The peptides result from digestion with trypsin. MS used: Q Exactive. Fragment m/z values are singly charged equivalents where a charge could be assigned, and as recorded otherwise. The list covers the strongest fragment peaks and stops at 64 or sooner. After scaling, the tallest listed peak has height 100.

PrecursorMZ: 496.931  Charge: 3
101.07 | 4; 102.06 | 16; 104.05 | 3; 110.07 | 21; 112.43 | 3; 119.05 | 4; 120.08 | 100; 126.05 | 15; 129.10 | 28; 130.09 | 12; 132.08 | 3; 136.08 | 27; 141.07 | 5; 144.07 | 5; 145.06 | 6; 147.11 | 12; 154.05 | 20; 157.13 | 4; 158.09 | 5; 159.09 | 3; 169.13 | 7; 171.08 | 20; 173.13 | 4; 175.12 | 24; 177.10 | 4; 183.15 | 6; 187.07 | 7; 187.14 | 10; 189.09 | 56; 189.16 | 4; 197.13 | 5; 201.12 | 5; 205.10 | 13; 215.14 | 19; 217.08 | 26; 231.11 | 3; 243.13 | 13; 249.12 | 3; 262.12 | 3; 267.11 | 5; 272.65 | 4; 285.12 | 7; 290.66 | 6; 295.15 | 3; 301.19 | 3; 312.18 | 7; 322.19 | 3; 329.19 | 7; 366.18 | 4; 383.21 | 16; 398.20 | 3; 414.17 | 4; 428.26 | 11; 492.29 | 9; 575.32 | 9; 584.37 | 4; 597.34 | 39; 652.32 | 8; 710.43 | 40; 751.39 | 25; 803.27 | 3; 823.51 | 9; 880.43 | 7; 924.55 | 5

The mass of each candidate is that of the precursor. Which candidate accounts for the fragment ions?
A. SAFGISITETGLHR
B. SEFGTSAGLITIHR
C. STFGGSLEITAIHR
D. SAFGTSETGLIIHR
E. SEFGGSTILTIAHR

E = SEFGGSTILTIAHR.

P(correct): 99%
Ions assigned: 120.08 (immonium F); 189.09 (a2); 710.43 (y6); 597.34 (y5); 217.08 (b2); 175.12 (y1); 110.07 (immonium H); 215.14 (internal TI); 383.21 (y3); 102.06 (immonium E); 205.10 (internal FG); 187.14 (internal TI-28); 823.51 (y7); 312.18 (y2); 290.66 (y5-17^2); 145.06 (internal GS); 197.13 (internal TI-18); 158.09 (y1-17); 924.55 (y8); 177.10 (internal FG-28); 262.12 (internal FGG); 322.19 (internal IAH); 295.15 (y2-17)